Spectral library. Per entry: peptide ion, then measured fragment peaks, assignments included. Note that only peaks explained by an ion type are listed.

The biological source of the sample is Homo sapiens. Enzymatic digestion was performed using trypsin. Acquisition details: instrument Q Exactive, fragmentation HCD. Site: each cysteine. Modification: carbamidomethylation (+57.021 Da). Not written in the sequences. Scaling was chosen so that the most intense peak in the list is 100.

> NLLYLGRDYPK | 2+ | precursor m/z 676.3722
129.102 <13> [y1-H2O]
136.076 <12> [Y immonium]
147.113 <7> [y1]
200.139 <90> [a2]
226.155 <7> [y2-H2O]
228.134 <60> [b2]
244.165 <34> [y2]
313.223 <5> [a3]
323.207 <4> [b3-H2O]
324.191 <4> [b3-NH3]
341.218 <40> [b3]
407.228 <11> [y3]
504.281 <4> [b4]
506.266 <7> [y8++]
562.807 <18> [y9++]
619.349 <6> [y10++]
667.855 <4> [parent-NH3++]
735.376 <30> [y6]
848.460 <45> [y7]
945.514 <31> [b8]
993.510 <4> [y8-H2O]
994.502 <7> [y8-NH3]
1011.523 <100> [y8]
1080.581 <15> [a9]
1107.584 <6> [y9-NH3]
1108.577 <27> [b9]
1124.607 <67> [y9]
Reliability: high, 99%

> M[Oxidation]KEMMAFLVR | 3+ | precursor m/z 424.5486
104.053 <30> [M immonium]
120.081 <100> [F immonium]
158.092 <7> [y1-NH3]
175.119 <44> [y1]
191.118 <10> [AF-CO internal]
219.113 <6> [AF internal]
233.165 <10> [FL-CO internal]
257.161 <12> [y2-NH3]
261.159 <8> [FL internal]
274.187 <34> [y2]
276.138 <8> [b2]
387.271 <66> [y3]
405.180 <15> [b3]
472.222 <6> [b4-CH4SO]
534.339 <78> [y4]
536.220 <25> [b4]
605.376 <58> [y5]
667.260 <11> [b5]
736.416 <7> [y6]
738.296 <10> [b6]
Reliability: high, 98%

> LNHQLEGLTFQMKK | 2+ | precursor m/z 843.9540
110.071 <53> [H immonium]
120.081 <15> [F immonium]
129.102 <98> [y1-H2O]
130.086 <9> [y1-NH3]
147.113 <23> [y1]
252.109 <12> [NH internal]
260.142 <12> [MK internal]
266.125 <28> [HQ internal]
275.207 <25> [y2]
347.182 <20> [b3-H2O]
348.167 <14> [b3-NH3]
365.193 <51> [b3]
406.247 <18> [y3]
476.224 <18> [b4-NH3]
493.251 <44> [b4]
534.306 <12> [y4]
606.334 <23> [b5]
681.373 <17> [y5]
730.388 <82> [y12++]
735.376 <21> [b6]
782.421 <20> [y6]
787.410 <15> [y13++]
792.398 <13> [b7]
834.945 <11> [parent-H2O++]
835.442 <44> [parent-NH3++]
905.484 <16> [b8]
952.527 <51> [y8]
1006.528 <11> [b9]
1081.568 <62> [y9]
1194.652 <100> [y10]
1281.661 <14> [b11]
1304.705 <13> [y11-H2O]
1305.689 <28> [y11-NH3]
1322.711 <48> [y11]
1459.773 <12> [y12]
Reliability: high, 99%